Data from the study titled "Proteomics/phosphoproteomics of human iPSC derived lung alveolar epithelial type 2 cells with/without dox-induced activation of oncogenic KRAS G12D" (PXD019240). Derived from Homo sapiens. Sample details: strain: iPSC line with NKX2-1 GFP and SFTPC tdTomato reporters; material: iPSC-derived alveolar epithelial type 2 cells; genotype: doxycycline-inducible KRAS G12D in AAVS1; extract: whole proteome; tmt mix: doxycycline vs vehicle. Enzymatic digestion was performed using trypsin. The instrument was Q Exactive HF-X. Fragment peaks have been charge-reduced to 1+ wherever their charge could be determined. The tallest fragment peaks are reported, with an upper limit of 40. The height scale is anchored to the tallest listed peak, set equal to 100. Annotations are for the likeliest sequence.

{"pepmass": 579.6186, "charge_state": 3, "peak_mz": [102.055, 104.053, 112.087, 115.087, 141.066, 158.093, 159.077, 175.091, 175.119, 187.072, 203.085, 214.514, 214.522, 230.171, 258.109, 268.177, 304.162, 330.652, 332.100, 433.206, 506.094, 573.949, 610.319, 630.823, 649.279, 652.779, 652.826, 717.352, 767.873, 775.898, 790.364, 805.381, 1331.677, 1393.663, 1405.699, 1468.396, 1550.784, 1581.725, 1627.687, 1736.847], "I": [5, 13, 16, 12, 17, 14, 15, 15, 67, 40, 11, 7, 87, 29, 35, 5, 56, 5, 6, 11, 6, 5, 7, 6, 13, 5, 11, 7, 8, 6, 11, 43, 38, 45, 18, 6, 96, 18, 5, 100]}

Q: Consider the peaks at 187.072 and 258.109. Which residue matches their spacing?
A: The difference is 71.037, which corresponds to alanine (A), residue mass 71.037.

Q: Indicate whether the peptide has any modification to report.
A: Yes, it carries a TMT 6/10/11-plex tag on K6.

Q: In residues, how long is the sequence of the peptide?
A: A total of 13 residues.

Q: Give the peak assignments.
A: 175.119 is y1 | 304.162 is y2 | 433.206 is y3 | 649.279 is y5 | 805.381 is y6 | 1550.784 is y11 | 775.898 is y11^2+ | 187.072 is b2 | 258.109 is b3 | 652.826 is b10^2+ | 717.352 is b11^2+ | 158.093 is y1-NH3 | 630.823 is y8-NH3^2+ | 1331.677 is y9-NH3 | 159.077 is a2 | 573.949 is precursor-NH3^3+ | 1736.847 is precursor | 175.091 is int(AM-CO) | 203.085 is int(AM) | 102.055 is immonium E | 104.053 is immonium M | 112.087 is immonium R-NH3 | 230.171 is whole tag

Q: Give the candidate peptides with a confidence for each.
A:
#1 ADAMAK(tmt)DRSEEER, very high, 99%